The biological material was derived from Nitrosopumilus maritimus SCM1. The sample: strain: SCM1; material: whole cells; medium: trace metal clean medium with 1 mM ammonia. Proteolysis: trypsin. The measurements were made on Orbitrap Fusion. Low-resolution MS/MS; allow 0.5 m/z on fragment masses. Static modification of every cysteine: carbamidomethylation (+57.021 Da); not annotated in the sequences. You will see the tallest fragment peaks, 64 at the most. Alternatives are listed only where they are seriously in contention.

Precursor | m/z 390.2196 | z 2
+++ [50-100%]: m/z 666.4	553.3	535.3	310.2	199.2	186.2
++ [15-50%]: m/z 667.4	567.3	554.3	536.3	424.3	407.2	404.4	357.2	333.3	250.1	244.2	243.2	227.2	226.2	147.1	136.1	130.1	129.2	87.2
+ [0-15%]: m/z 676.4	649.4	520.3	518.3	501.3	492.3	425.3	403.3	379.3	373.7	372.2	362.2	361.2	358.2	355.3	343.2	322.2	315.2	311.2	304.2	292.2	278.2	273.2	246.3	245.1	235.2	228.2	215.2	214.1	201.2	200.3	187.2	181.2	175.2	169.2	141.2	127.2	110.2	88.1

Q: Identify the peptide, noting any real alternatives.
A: VGSEFIK
Reliability: strong, 90%

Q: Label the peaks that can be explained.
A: a(2) or y(1)-18 129.2 | y(1) 147.1 | b(3) 244.2 | b(3)-18 226.2 | y(3) 407.2 | y(2)-17 243.2 | y(4)-18 518.3 | b(5) 520.3 | b(4)-18 355.3

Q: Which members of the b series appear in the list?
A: b3 and b5.

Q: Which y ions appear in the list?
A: y1 and y3.

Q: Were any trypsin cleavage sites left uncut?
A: None present.

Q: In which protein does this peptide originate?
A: Uncharacterized protein (Nmar_0043, A9A534), residues 102 to 108.